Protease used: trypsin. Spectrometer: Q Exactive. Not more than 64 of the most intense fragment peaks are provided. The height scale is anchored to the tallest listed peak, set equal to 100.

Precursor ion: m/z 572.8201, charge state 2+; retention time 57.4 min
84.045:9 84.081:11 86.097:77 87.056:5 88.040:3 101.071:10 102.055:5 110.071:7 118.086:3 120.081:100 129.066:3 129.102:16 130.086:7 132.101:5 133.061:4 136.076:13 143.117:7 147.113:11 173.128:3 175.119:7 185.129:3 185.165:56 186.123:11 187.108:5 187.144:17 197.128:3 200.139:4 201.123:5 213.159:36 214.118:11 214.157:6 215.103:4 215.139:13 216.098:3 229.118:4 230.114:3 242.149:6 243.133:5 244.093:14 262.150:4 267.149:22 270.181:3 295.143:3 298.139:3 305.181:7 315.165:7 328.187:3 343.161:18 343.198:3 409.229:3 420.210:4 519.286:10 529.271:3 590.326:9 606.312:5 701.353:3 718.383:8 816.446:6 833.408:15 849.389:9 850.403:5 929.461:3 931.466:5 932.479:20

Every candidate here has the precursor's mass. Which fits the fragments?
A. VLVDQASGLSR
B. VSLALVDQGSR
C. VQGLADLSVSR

Option A, VLVDQASGLSR. The matched b and y ions number 8 for A, 3 for B and 2 for C.

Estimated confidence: high, 99%
Fragment assignments:
84.045,imm Q-NH3
86.097,imm L/I
88.040,imm D
101.071,imm Q
175.119,y1
185.165,a2
213.159,b2
216.098,internal ASG
262.150,y2
328.187,internal LVD
343.161,internal VDQ
519.286,y5
590.326,y6
701.353,y7-NH3
718.383,y7
833.408,y8
932.479,y9